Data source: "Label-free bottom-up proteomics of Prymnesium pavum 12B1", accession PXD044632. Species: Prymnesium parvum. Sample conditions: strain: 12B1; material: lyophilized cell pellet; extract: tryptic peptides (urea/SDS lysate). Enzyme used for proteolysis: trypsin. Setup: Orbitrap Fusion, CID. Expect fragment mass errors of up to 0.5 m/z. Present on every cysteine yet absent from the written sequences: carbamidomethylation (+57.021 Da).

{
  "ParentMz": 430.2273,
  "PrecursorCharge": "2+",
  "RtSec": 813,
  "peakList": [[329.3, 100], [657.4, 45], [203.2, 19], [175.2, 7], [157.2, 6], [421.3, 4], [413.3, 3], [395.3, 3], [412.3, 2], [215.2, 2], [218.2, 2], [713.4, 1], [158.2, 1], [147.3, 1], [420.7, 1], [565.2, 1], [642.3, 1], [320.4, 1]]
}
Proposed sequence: SDPQTIAK, strong, 90%
PTMs: none | Precursor mass error: -5.4 ppm | Intensity explained: 89% | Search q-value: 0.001 | Precursor neutral mass: 858.440 Da | Order not fixed by the main ion series: S1-D2, P3-I6
Peak assignments:
- 147.3: y1
- 175.2: a2
- 203.2: b2
- 218.2: y2
- 329.3: y6²⁺
- 421.3: parent-H2O²⁺
- 642.3: b6
- 657.4: y6
- 713.4: b7